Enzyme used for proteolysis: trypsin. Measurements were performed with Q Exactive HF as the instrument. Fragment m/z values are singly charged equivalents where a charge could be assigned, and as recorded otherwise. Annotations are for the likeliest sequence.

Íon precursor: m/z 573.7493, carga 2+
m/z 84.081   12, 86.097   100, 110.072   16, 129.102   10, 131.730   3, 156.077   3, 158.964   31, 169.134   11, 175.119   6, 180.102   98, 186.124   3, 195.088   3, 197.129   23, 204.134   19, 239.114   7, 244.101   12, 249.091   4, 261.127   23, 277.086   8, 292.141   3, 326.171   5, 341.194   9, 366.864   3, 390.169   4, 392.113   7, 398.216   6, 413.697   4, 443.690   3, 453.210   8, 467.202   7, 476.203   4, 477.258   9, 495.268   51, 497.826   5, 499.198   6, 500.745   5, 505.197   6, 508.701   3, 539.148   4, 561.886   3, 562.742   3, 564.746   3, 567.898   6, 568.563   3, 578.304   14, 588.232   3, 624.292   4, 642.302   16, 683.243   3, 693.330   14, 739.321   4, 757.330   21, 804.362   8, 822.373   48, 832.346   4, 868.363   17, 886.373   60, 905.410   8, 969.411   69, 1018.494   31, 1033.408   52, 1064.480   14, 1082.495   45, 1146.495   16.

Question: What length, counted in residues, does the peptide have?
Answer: Peptide length = 10 residues.

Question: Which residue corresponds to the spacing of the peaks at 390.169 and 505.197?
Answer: The gap equals 115.028 and corresponds to aspartate (D), which has a residue mass of 115.027.

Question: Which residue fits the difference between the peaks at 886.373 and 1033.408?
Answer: The peaks are 147.035 apart, matching methionine (M) with oxidation with residue mass 147.035.

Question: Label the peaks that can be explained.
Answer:
mz,ion
86.097,imm L/I
969.411,y9-CH4SO
886.373,y8
1033.408,y9
495.268,y5
822.373,y8-CH4SO
261.127,b2
197.129,b2-CH4SO
757.330,y7
204.134,y2
868.363,y8-H2O
1146.495,precursor
642.302,y6
110.072,imm H
578.304,y6-CH4SO
693.330,y7-CH4SO
84.081,imm K-NH3
129.102,y1-H2O
341.194,y3
277.086,int M[Oxidation]E
392.113,int M[Oxidation]ED
505.197,b4
398.216,y4
326.171,b3-CH4SO
739.321,y7-H2O
539.148,int M[Oxidation]EDM[Oxidation]
390.169,b3
249.091,int M[Oxidation]E-CO
564.746,precursor-H2O²⁺
588.232,b5-CH4SO
443.690,y8²⁺
186.124,y2-H2O
195.088,int GH
292.141,int PGH

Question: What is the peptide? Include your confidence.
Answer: IM[Oxidation]EDM[Oxidation]PGHGK, probability 99%